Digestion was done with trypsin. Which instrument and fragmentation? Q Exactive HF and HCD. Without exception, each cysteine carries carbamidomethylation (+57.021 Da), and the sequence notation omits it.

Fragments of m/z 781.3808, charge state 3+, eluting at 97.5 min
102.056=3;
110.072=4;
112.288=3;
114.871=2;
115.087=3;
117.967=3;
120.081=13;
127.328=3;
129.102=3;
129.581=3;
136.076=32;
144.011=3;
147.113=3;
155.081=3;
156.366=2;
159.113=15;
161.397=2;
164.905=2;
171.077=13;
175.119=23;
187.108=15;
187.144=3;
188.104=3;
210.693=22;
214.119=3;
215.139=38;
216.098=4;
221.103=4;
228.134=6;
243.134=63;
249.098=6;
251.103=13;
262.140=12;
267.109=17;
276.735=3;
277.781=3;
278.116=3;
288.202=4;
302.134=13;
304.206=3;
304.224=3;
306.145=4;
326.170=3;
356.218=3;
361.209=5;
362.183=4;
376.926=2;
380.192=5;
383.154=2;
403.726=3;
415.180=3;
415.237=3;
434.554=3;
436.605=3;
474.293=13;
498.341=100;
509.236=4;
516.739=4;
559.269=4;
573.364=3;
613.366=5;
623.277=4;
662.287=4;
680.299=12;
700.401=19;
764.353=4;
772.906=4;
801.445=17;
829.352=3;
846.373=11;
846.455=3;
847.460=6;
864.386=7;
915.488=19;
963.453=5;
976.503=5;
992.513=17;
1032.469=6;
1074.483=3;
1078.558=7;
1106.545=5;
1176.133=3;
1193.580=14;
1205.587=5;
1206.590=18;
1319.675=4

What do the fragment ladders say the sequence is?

The precursor m/z of 781.3808 at charge 3+ translates to a neutral mass of 2341.121 Da.

y series, reading in from the C-terminus, initial value water plus a proton (19.018):
y1 175.119: +156.101 = R
y2 288.202: +113.083 = L/I
y4 498.341: +210.139 = maybe L/I + P; order not shown
y5 613.366: +115.025 = D
y6 700.401: +87.035 = S
y7 801.445: +101.044 = T
y8 915.488: +114.043 = N
y9 1078.558: +163.070 = Y
y10 1193.580: +115.022 = D
Mass difference, last y ion to MH+: 1148.55 = an unresolved gap

We read the b series from the N-terminus, starting from a proton (1.007):
b2 267.109: +266.102 = maybe E + H; order not shown
b3 380.192: +113.083 = L/I
b4 509.236: +129.044 = E
b5 623.277: +114.041 = N
b6 680.299: +57.022 = G
b8 864.386: +184.087 = maybe P + S; order not shown
b9 963.453: +99.067 = V

Across the two ladders, b 963.453 to the complement of y 1193.580: 186.10 = maybe S + V; order not shown

Together the steps give <266.102>LENG<184.087>V<186.10>DYNTSD<210.139>LR, with each open stretch written as its mass. L is written for L/I.

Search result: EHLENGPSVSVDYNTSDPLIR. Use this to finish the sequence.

266.102: EH, 266.102 by calculation
184.087: PS, 184.085 by calculation
186.10: SV, 186.100 by calculation
210.139: PL, 210.137 by calculation
Its calculated mass is 2341.119 Da, and the precursor gives 2341.121.

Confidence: 99%
Fragment ions: a1 at 102.056, H immonium at 110.072, Y immonium at 136.076, int. GP at 155.081, int. SV-CO at 159.113, y1 at 175.119, int. SV at 187.108, int. NT-CO at 188.104, int. LE-CO at 215.139, int. NT at 216.098, int. LE at 243.134, b2-H2O at 249.098, b2 at 267.109, int. YN at 278.116, y2 at 288.202, int. SVD at 302.134, int. DPL at 326.170, b3-H2O at 362.183, b3 at 380.192, y4 at 498.341, b4 at 509.236, b10-H2O++ at 516.739, y5 at 613.366, b5 at 623.277, b6-H2O at 662.287, b6 at 680.299, y6 at 700.401, y7 at 801.445, b8-H2O at 846.373, b8 at 864.386, y8 at 915.488, b9 at 963.453, b10-H2O at 1032.469, y9 at 1078.558, y10 at 1193.580